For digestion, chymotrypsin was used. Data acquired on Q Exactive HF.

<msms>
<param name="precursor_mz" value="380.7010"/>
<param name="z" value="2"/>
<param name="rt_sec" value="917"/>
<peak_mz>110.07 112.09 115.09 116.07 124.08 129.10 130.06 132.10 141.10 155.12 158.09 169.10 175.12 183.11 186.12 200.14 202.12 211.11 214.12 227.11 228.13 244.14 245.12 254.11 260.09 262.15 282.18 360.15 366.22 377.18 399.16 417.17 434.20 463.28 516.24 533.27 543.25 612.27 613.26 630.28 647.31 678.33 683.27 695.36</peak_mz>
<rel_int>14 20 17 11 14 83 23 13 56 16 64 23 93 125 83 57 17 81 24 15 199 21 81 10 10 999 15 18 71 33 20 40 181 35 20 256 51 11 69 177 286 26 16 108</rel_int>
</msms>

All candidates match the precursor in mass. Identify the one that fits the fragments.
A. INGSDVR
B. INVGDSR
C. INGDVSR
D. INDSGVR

The answer is B.

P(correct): 0.99
Labelled peaks: Imm-R-NH3 = 112.09, y1-NH3 = 158.09, y1 = 175.12, int. NV-CO = 186.12, a2 = 200.14, b2-NH3 = 211.11, int. NV = 214.12, b2 = 228.13, y2-H2O = 244.14, y2-NH3 = 245.12, int. GDS = 260.09, y2 = 262.15, y3-NH3 = 360.15, y3 = 377.18, y4-NH3 = 417.17, y4 = 434.20, y5-NH3 = 516.24, y5 = 533.27, y6-NH3 = 630.28, y6 = 647.31